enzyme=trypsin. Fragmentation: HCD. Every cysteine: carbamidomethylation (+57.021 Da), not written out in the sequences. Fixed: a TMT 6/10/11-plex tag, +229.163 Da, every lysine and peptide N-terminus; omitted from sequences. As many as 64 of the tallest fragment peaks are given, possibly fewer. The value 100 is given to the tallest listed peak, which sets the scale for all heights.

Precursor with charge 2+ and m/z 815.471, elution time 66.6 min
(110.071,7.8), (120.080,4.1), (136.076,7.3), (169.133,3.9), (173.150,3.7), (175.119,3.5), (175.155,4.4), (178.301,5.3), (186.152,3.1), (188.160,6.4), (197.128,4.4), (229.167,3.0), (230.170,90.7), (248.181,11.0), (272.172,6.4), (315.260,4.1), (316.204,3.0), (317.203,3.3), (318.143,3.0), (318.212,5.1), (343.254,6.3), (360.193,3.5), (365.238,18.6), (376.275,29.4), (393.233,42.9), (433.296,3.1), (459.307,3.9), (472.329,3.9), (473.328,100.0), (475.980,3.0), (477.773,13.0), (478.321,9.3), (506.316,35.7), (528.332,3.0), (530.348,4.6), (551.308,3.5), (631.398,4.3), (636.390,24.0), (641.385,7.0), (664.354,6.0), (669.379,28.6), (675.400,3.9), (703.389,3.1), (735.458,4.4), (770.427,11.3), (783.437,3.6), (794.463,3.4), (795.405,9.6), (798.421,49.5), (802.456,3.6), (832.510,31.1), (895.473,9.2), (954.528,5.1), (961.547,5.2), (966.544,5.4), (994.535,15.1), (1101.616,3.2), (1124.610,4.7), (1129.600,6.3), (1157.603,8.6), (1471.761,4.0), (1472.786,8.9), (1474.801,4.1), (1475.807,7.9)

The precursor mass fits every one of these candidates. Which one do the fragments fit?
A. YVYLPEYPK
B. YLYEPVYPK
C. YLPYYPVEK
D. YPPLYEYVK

Result: B, YLYEPVYPK.

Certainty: high, 99%
Peak labels:
- y2, 473.328
- intact tag, 230.170
- b4, 798.421
- b1, 393.233
- b2, 506.316
- y5, 832.510
- y1, 376.275
- b3, 669.379
- y3, 636.390
- a1, 365.238
- b6, 994.535
- a4, 770.427
- a2, 478.321
- b5, 895.473
- b7, 1157.603
- imm(Y), 136.076
- a3, 641.385
- a6, 966.544
- y6, 961.547
- y7, 1124.610
- internal-PV, 197.128
- y4, 735.458
- internal-PV-CO, 169.133
- internal-PVY, 360.193